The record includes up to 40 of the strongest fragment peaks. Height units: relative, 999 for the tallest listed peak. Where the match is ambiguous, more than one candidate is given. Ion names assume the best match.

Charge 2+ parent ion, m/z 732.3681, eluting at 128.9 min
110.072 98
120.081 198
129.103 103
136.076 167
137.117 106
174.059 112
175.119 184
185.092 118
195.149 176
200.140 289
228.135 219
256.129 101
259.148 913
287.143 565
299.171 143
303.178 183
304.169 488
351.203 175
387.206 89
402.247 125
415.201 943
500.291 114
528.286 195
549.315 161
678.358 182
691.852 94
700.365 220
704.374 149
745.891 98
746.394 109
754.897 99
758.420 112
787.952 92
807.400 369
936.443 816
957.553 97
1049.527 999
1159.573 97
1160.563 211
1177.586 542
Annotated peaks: y1 +R 175.119, y2 +Q 303.178, y3 +V 402.247, y4 +F 549.315, y5 +E 678.358, y6 +E 807.400, y7 +E 936.443, y8 +I 1049.527, y9 +Q 1177.586, b1 +[Acetyl]-M 174.059, b2 +L 287.143, b3 +Q 415.201, b4 +I 528.286, y9-18 1159.573, y9-17 1160.563, a2 259.148, a3 387.206, a4 500.291, internal-VQ-28 200.140, internal-VQ 228.135, imm(F) 120.081
Candidate: [Acetyl]-MLQIEEEFVQR
Posterior probability: 80%
Observed mass: 1462.722 Da

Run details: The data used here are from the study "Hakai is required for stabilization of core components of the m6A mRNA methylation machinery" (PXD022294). Taxonomy: Drosophila melanogaster. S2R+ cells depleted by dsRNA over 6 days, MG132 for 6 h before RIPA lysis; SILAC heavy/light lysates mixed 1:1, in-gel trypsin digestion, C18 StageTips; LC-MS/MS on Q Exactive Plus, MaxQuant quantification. Sample conditions: strain: S2R+; material: cells; silac mix: Hakai knockdown (heavy) vs lacZ control knockdown (light), forward. Proteins were subjected to digestion with trypsin. These are HCD spectra acquired on Q Exactive Plus.